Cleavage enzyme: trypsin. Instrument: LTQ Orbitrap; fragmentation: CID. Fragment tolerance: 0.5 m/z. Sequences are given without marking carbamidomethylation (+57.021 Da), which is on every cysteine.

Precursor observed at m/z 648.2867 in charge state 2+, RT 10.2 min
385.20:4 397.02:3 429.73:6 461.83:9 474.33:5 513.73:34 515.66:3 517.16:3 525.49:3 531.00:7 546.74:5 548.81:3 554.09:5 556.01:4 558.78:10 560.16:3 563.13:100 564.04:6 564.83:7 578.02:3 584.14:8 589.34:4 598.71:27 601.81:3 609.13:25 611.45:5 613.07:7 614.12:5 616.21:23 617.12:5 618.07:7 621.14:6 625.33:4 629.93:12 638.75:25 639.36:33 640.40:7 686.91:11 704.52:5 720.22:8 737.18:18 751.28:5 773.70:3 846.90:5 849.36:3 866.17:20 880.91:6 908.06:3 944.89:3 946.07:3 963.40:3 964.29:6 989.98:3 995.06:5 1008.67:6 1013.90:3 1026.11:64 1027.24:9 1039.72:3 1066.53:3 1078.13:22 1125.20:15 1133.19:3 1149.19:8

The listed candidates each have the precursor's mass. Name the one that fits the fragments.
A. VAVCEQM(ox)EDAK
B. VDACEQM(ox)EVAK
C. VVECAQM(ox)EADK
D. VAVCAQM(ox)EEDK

Candidate A. Ion types: b and y; matched: 15 for A, 3 for B, 9 for C and 8 for D.

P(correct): 99%
Ion assignments: y4 = 461.83; y5 = 609.13; y6 = 737.18; y7 = 866.17; y8 = 1026.11; y8²⁺ = 513.73; y9 = 1125.20; y9²⁺ = 563.13; y10²⁺ = 598.71; b5 = 558.78; b6 = 686.91; b9 = 1078.13; b10 = 1149.19; precursor-H2O²⁺ = 639.36; y8 isotope = 1027.24